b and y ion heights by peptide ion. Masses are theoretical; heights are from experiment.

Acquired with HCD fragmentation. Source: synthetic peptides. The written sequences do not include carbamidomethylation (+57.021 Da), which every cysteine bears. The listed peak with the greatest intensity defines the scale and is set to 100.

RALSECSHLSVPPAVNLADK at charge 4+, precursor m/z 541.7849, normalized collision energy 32
147.113	33	y1
262.140	18	y2
333.177	22	y3
414.235	10	y8²⁺
446.261	14	y4
446.559	3	b12³⁺
462.761	37	y9²⁺
471.217	41	b8²⁺
527.759	40	b9²⁺
535.612	5	b15³⁺
560.304	53	y5
571.275	100	b10²⁺
620.809	78	b11²⁺
659.372	36	y6
669.335	18	b12²⁺
730.409	29	y7
753.380	10	b14²⁺
804.367	8	b7
827.462	53	y8
941.426	3	b8
1240.610	25	b11

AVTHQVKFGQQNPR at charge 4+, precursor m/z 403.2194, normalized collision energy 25
136.589	5	y2²⁺
171.113	17	b2
175.119	11	y1
257.640	1	y4²⁺
272.172	59	y2
386.215	22	y3
408.888	1	b11³⁺
409.219	3	b4
423.714	1	y7²⁺
446.902	30	b12³⁺
446.906	30	y11³⁺
479.253	2	b13³⁺
480.588	100	y12³⁺
484.769	1	b9²⁺
487.762	5	y8²⁺
513.611	26	y13³⁺
514.273	20	y4
537.296	9	y9²⁺
548.799	8	b10²⁺
601.325	20	y10²⁺
612.828	5	b11²⁺
636.346	9	b6
669.849	6	b12²⁺
669.855	6	y11²⁺
699.353	6	y6
720.379	1	y12²⁺
846.422	6	y7

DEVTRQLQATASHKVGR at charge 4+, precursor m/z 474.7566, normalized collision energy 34
175.119	67	y1
230.156	2	y4²⁺
232.140	20	y2
245.077	100	b2
298.685	54	y5²⁺
301.151	2	b5²⁺
331.209	59	y3
342.201	34	y6²⁺
344.145	4	b3
352.197	1	y10³⁺
365.180	4	b6²⁺
377.720	23	y7²⁺
428.243	30	y8²⁺
459.304	80	y4
463.762	40	y9²⁺
484.611	11	y13³⁺
518.294	59	y14³⁺
527.791	5	y10²⁺
551.317	64	y15³⁺
594.331	2	y16³⁺
596.363	29	y5
601.294	11	b5
648.363	2	y12²⁺
683.395	33	y6
729.353	10	b6
754.432	24	y7
776.937	2	y14²⁺
842.437	3	b7
855.480	14	y8
926.517	9	y9

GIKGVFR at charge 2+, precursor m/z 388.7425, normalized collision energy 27
171.113	7	b2
175.119	5	y1
299.208	1	b3
303.690	63	y5²⁺
322.187	4	y2
356.229	2	b4
360.232	4	y6²⁺
421.256	6	y3
455.298	1	b5
478.277	100	y4
602.366	1	b6
606.372	64	y5

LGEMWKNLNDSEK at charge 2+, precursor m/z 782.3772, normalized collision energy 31
147.113	44	y1
171.113	38	b2
300.155	100	b3
363.187	37	y3
431.196	23	b4
567.283	58	y9²⁺
632.803	23	y10²⁺
725.835	37	y12²⁺
819.384	93	y7
859.413	23	b7
947.479	82	y8
1133.559	74	y9

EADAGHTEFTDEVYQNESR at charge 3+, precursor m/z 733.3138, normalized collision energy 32
175.119	26	y1
201.087	10	b2
262.151	18	y2
391.194	9	y3
398.683	7	y6²⁺
505.237	41	y4
581.231	6	b6
587.736	6	b11²⁺
633.295	56	y5
682.279	9	b7
796.358	100	y6
811.322	8	b8
895.427	28	y7
958.390	13	b9
1139.496	10	y9
1174.465	13	b11
1402.576	9	b13

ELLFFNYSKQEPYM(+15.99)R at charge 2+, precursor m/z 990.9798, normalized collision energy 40
175.119	16	y1
243.134	100	b2
322.154	1	y2
356.218	26	b3
503.286	3	b4
582.270	14	y4
711.313	4	y5
839.372	4	y6
927.461	1	b7
967.467	1	y7
1054.499	3	y8
1217.562	3	y9
1331.605	2	y10

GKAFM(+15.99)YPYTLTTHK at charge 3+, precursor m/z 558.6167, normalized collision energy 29
147.113	17	y1
186.124	33	b2
243.637	4	y4²⁺
257.161	7	b3
276.136	12	b5²⁺
284.172	24	y2
300.179	10	y5²⁺
350.703	18	y6²⁺
357.668	12	b6²⁺
385.219	15	y3
404.229	6	b4
406.194	45	b7²⁺
480.761	43	y8²⁺
486.267	67	y4
487.726	6	b8²⁺
538.250	11	b9²⁺
551.265	30	b5
562.293	12	y9²⁺
599.351	62	y5
635.810	8	y10²⁺
645.315	5	b11²⁺
700.399	100	y6
709.345	7	y11²⁺
714.328	84	b6
744.863	17	y12²⁺
811.381	5	b7
863.462	35	y7
960.515	38	y8
974.444	16	b8
1075.492	9	b9
1123.578	10	y9

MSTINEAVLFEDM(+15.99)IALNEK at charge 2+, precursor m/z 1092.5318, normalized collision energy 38
147.113	21	y1
219.080	19	b2
276.155	28	y2
320.127	33	b3
390.198	95	y3
433.212	5	b4
503.282	73	y4
547.254	5	b5
574.320	100	y5
676.297	9	b6
687.404	24	y6
747.334	15	b7
834.439	7	y7
949.466	19	y8
1078.509	7	y9
1225.577	18	y10
1338.661	18	y11